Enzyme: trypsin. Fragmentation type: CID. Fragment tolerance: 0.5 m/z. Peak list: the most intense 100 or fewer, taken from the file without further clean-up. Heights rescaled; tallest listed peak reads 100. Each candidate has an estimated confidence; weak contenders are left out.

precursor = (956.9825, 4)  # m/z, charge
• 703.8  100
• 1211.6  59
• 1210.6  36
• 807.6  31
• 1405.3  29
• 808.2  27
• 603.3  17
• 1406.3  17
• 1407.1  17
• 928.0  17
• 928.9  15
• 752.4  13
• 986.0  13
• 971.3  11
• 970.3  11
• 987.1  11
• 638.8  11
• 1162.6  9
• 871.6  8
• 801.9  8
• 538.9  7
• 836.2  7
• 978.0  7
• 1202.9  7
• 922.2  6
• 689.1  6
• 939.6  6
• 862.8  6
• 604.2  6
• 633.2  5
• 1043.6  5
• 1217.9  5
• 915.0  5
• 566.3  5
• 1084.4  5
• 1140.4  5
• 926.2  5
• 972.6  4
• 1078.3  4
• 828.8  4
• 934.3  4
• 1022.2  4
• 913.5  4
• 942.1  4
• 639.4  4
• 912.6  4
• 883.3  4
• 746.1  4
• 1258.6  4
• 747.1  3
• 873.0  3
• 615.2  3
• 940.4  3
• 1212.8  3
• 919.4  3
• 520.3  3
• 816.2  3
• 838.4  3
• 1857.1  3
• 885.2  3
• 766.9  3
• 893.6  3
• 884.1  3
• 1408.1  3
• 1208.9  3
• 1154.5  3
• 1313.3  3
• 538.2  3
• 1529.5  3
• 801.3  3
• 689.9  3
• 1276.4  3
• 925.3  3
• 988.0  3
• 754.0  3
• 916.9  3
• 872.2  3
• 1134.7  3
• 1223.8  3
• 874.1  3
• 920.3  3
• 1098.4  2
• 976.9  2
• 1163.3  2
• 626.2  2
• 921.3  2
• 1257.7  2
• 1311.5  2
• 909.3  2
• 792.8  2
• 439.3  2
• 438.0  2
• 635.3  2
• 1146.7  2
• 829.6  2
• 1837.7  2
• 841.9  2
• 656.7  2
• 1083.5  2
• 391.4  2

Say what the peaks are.
y5 633.2; y7 883.3; y8 970.3; y9 1083.5; y10 1211.6; y16++ 928.0; y22++ 1210.6; y22+++ 807.6; b6++ 603.3; b7++ 638.8; b8 1405.3; b8++ 703.8; b14++ 986.0; b16++ 1098.4; y5-H2O 615.2; b7-H2O 1258.6; b8 13C 1406.3

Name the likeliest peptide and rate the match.
[+229.1629]-K[+229.1629]C[+57.0215]EAEEAEPPAATQPQTSETQISHLLESER
Chance of being right: 99%

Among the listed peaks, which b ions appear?
b6, b7, b8, b14 and b16.